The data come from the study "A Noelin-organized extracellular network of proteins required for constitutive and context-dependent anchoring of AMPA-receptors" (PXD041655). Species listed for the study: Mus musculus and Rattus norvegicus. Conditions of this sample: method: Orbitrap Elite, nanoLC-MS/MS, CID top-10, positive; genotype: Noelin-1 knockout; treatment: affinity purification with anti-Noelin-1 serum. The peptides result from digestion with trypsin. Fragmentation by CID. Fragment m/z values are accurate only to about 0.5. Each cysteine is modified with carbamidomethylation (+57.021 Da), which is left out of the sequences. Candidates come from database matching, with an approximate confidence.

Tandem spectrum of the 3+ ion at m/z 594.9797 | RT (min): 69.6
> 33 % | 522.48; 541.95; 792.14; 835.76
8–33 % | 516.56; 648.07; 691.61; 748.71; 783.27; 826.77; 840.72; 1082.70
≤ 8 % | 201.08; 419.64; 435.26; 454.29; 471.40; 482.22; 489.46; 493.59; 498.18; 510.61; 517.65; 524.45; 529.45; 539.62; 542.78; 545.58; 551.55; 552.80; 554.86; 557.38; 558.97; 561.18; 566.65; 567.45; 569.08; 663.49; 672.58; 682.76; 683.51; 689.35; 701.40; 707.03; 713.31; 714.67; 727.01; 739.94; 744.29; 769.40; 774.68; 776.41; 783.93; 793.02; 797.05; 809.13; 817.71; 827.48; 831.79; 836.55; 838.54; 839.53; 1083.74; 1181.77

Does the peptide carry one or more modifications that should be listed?
None to report.

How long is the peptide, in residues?
Length: 15 residues.

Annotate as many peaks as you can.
{"838.54": "y6", "1181.77": "y9", "648.07": "y10^2+", "691.61": "y11^2+", "748.71": "y12^2+", "792.14": "y13^2+", "835.76": "y14^2+", "201.08": "b2", "489.46": "b5", "522.48": "y13-18^3+", "826.77": "y14-18^2+", "541.95": "y8^2+ or b10^2+", "783.27": "y13-18^2+ or y13-17^2+", "1082.70": "y8 or b10", "839.53": "y6 13C"}

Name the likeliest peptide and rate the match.
LSSNSIVPFHLYMFK, probability 99%